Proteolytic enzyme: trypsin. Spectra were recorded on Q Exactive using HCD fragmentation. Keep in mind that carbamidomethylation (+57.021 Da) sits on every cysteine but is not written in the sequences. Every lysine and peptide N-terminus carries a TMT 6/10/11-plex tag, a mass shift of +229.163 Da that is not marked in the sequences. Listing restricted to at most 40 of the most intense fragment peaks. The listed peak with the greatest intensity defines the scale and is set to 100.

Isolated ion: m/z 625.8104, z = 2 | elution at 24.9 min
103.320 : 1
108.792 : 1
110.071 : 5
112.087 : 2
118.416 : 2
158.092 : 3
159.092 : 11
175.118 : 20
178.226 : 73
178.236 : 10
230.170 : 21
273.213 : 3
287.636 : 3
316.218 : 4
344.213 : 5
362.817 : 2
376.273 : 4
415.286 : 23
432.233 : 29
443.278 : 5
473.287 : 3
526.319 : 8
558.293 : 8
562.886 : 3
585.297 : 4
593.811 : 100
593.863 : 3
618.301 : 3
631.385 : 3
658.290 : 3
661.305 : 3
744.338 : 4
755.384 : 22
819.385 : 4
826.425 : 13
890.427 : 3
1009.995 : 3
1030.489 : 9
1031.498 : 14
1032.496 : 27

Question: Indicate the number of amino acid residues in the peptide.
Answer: It has 8 residues.

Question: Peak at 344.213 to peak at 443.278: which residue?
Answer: Difference 99.065, in line with valine (V) (residue mass 99.068).

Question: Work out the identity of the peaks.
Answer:
y1: 175.118
y3: 432.233
y5: 661.305
b1: 344.213
b2: 443.278
b5: 819.385
b6: 890.427
y1-NH3: 158.092
y6-CH4SO: 744.338
b3-CH4SO: 526.319
b5-CH4SO: 755.384
b6-CH4SO: 826.425
a1: 316.218
a2: 415.286
p-CH4SO 2+: 593.811
imm. R-NH3: 112.087
imm. W: 159.092
whole tag: 230.170

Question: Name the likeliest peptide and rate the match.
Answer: NVM[Oxidation]NDAWR, 99%

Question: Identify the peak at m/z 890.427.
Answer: m/z 890.427 is due to b6, that is, the first 6 residues (NVMNDA), charge 1+.